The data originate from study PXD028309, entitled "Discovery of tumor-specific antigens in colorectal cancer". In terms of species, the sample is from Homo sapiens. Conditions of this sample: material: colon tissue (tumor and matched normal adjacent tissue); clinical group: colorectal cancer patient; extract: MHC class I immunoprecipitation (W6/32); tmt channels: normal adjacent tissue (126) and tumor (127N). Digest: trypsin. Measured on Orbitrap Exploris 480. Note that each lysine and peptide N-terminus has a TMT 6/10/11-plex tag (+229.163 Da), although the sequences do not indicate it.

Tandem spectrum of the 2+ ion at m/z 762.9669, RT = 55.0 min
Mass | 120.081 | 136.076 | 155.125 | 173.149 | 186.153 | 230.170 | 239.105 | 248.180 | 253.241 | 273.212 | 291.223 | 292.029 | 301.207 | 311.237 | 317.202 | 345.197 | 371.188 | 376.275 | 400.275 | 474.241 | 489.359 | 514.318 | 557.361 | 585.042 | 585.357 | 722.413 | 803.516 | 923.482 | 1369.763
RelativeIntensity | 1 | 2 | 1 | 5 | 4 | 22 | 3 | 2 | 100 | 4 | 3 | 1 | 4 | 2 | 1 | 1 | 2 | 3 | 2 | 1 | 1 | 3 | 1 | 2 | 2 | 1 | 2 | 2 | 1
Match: AVNAHSNILK
Confidence in the match: 90%
Close rivals: none found
Theoretical neutral mass: 1523.9190 Da
Error: +0.2 ppm
Backbone bonds with an ion: 8 of 9
From protein: MICOS complex subunit MIC60 (IMMT, Q16891)
Residues: 248-257
Organism: Homo sapiens
Termini: one end was not made by the enzyme
Residues the ladder does not order: S6-N7
Annotation:
* 230.170 = intact tag
* 273.212 = a1
* 301.207 = b1
* 376.275 = y1
* 400.275 = b2
* 489.359 = y2
* 514.318 = b3
* 557.361 = a4
* 585.357 = b4
* 722.413 = b5
* 803.516 = y5
* 923.482 = b7